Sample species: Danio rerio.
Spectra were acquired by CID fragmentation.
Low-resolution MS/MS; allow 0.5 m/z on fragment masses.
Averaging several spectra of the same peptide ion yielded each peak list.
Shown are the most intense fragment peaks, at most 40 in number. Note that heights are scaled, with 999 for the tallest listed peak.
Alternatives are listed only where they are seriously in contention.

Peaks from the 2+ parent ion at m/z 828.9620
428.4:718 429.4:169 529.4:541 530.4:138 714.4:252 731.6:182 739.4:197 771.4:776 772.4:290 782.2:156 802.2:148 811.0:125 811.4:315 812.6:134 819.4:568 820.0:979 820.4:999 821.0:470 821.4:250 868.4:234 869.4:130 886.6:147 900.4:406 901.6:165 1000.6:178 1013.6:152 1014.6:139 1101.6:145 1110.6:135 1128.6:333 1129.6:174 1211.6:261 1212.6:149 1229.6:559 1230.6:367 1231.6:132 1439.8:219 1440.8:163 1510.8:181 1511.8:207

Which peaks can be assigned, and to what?
ion	m/z
y_4	428.4
y_5	529.4
y_7	714.4
y_8	771.4
y_9	900.4
y_10	1013.6
b_9	886.6
b_11	1000.6
b_12	1128.6
b_13	1229.6
b_15	1439.8
b_16	1510.8
b_8-H2O	739.4
b_9-H2O	868.4
b_12-H2O	1110.6
b_13-H2O	1211.6
precursor-H2O(2+)	820.0
y_4 iso1	429.4
y_5 iso1	530.4
y_8 iso1	772.4
b_9-H2O iso1	869.4
y_9 iso1	901.6
b_12 iso1	1129.6
b_13 iso1	1230.6
b_15 iso1	1440.8
b_16 iso1	1511.8

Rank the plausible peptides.
IATLASSLEGGQTPIAK
Chance of being right: 0.99

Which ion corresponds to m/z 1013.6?
mz=1013.6; ion=y_10; description=the last 10 residues (LEGGQTPIAK), charge 1+